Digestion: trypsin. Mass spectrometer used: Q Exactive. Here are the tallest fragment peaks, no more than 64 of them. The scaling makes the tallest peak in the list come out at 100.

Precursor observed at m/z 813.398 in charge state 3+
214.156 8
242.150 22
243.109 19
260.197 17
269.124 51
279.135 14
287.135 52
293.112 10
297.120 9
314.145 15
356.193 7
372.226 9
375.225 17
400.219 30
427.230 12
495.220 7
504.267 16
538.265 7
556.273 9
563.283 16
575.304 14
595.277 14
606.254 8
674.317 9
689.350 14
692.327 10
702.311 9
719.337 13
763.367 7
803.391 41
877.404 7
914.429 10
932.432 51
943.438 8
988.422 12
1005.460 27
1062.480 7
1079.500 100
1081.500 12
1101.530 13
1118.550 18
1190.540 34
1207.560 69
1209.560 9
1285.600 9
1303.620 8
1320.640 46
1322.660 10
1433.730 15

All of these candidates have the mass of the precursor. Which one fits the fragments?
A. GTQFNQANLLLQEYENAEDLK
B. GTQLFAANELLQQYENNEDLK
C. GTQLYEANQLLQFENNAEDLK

Option C. Tally of matched b and y ions: 6 for A, 8 for B and 19 for C.

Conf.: 0.99
Explained peaks: internal QL-CO 214.156, internal QL 242.150, internal NQ 243.109, y2 260.197, b3-H2O 269.124, b3 287.135, internal YE 293.112, internal ANQ 314.145, internal NQL 356.193, a4 372.226, y3 375.225, b4 400.219, internal ANQL 427.230, y4 504.267, b5 563.283, y5 575.304, y10-H2O 2+ 595.277, b6-H2O 674.317, y6 689.350, b6 692.327, b7 763.367, y7 803.391, b8 877.404, y8-H2O 914.429, y8 932.432, b9 1005.460, y9-NH3 1062.480, y9 1079.500, b10-NH3 1101.530, b10 1118.550, y10-NH3 1190.540, y10 1207.560, y11-NH3 1303.620, y11 1320.640, y12 1433.730